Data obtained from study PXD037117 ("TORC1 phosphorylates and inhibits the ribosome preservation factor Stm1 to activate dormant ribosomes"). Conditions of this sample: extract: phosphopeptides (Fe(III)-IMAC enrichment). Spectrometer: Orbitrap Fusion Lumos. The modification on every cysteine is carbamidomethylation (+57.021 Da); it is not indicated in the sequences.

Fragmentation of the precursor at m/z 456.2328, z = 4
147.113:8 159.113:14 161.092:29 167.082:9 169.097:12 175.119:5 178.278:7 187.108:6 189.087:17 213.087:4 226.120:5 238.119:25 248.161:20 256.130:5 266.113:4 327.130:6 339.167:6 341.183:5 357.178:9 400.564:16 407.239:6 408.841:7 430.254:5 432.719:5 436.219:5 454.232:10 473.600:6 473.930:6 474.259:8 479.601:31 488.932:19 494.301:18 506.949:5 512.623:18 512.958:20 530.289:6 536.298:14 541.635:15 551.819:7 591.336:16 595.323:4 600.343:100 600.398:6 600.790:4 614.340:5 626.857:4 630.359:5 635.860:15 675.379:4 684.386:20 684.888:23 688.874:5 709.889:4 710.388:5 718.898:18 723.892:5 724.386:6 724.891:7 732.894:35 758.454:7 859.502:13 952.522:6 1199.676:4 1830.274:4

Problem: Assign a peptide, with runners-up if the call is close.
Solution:
1. TSVS[+79.9663]PAPDKTKRPETK (prob. 0.99)

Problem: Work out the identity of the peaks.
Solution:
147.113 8 y1
159.113 14 internal SV-CO
161.092 29 a2
167.082 9 unassigned
169.097 12 internal PA
175.119 5 unassigned
178.278 7 unassigned
187.108 6 internal SV
189.087 17 b2
213.087 4 internal PD
226.120 5 unassigned
238.119 25 unassigned
248.161 20 y2
256.130 5 unassigned
266.113 4 unassigned
327.130 6 unassigned
339.167 6 unassigned
341.183 5 internal PDK
357.178 9 b4-H3PO4
400.564 16 y10³⁺
407.239 6 unassigned
408.841 7 unassigned
430.254 5 y7²⁺
432.719 5 unassigned
436.219 5 unassigned
454.232 10 b5-H3PO4
473.600 6 unassigned
473.930 6 unassigned
474.259 8 y4
479.601 31 unassigned
488.932 19 unassigned
494.301 18 y8²⁺
506.949 5 unassigned
512.623 18 unassigned
512.958 20 unassigned
530.289 6 unassigned
536.298 14 unassigned
541.635 15 unassigned
551.819 7 y9²⁺
591.336 16 y10-H2O²⁺
595.323 4 unassigned
600.343 100 y10²⁺
600.398 6 unassigned
600.790 4 unassigned
614.340 5 unassigned
626.857 4 y11-H2O²⁺
630.359 5 y5
635.860 15 y11²⁺
675.379 4 y12-H2O²⁺
684.386 20 y12²⁺
684.888 23 y12²⁺ M+1
688.874 5 unassigned
709.889 4 unassigned
710.388 5 unassigned
718.898 18 y13-H3PO4²⁺
723.892 5 unassigned
724.386 6 unassigned
724.891 7 unassigned
732.894 35 unassigned
758.454 7 y6
859.502 13 y7
952.522 6 unassigned
1199.676 4 y10
1830.274 4 unassigned

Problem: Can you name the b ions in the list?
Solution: b2.

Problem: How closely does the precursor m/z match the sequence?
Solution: The calculated value is m/z 456.2331, and the resulting error is -0.7 ppm.